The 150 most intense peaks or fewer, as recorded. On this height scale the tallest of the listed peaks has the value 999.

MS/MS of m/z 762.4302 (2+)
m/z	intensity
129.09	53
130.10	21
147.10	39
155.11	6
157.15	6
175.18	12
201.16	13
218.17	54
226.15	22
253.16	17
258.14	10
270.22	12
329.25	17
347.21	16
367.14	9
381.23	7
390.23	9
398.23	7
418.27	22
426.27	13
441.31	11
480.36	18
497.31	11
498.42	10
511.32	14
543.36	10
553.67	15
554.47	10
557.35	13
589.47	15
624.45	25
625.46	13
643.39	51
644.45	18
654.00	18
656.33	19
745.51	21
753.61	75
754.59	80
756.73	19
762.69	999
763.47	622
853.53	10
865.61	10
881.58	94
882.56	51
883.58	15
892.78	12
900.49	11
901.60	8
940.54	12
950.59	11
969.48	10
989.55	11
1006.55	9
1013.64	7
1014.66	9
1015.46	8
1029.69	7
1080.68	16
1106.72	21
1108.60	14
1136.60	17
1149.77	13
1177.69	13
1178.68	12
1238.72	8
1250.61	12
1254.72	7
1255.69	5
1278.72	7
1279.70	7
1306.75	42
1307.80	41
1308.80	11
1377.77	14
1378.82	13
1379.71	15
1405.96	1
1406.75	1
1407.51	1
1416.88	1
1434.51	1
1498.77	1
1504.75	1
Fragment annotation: 147.10 y1; 218.17 y2; 347.21 y3; 418.27 y4; 643.39 y6; 900.49 y8; 1013.64 y9; 1254.72 y11; 270.22 b2; 398.23 b3; 511.32 b4; 624.45 b5; 881.58 b7; 441.31 b7^2; 1106.72 b9; 1177.69 b10; 589.47 b10^2; 1306.75 b11; 654.00 b11^2; 1377.77 b12; 129.09 y1-H2O; 201.16 y2-NH3; 329.25 y3-H2O; 1108.60 y10-H2O; 253.16 b2-NH3; 381.23 b3-NH3; 853.53 a7; 950.59 a8; 1278.72 a11; 753.61 precursor-H2O^2; 644.45 y6+i; 1178.68 b10+i; 1255.69 y11+i; 1307.80 b11+i; 1378.82 b12+i
Peptide candidates: {"LRQLLEQPQAEAK": 0.99}
Modifications: none; Chemical formula: C66H114N20O21; Share of listed intensity explained: 26%; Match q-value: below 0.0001; Protein match: Dystrophin (Dmd, P11531); Position in protein: 3586-3598; Precursor neutral mass: 1522.846 Da

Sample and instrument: In terms of species, the sample is from Mus musculus. Sample conditions: strain: TX1072 female embryonic stem cell line or derived clone; material: embryonic stem cell nuclear extract; extract: anti-FLAG immunoprecipitation, on-bead digest. The protease used was trypsin. Precursors were fragmented using HCD; instrument: Orbitrap Fusion. Fragments were measured at unit resolution, so match them within 0.5 m/z.